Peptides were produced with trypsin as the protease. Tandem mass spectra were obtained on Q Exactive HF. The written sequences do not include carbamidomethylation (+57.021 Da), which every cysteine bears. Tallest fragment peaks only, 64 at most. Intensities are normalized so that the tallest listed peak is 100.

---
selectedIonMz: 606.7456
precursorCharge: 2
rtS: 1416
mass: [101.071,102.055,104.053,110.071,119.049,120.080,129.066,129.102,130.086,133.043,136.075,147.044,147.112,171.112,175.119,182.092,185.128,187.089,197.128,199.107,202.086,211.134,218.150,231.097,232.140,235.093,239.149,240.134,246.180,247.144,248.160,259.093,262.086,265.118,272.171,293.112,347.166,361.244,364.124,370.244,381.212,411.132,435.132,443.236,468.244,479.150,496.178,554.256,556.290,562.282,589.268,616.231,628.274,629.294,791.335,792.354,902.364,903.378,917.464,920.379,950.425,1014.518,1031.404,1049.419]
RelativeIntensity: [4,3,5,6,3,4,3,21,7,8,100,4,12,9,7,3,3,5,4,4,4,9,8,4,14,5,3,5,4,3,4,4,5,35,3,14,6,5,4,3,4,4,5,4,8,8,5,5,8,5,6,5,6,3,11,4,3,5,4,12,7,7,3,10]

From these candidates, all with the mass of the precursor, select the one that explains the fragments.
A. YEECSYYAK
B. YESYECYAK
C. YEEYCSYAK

The answer is C, YEEYCSYAK.

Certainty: almost certain, 99%
What each peak is: {"Y immonium": 136.08, "a2": 265.12, "y1-18": 129.10, "b2": 293.11, "y1": 147.11, "y7": 920.38, "y6": 791.34, "y8": 1049.42, "C(cam) immonium": 133.04, "y4": 468.24, "y2": 218.15, "y1-17": 130.09, "y5": 628.27, "internal EE-28": 231.10, "y3": 381.21, "internal YCS": 411.13, "internal EE": 259.09, "y8-18": 1031.40, "E immonium": 102.06, "y7-18": 902.36}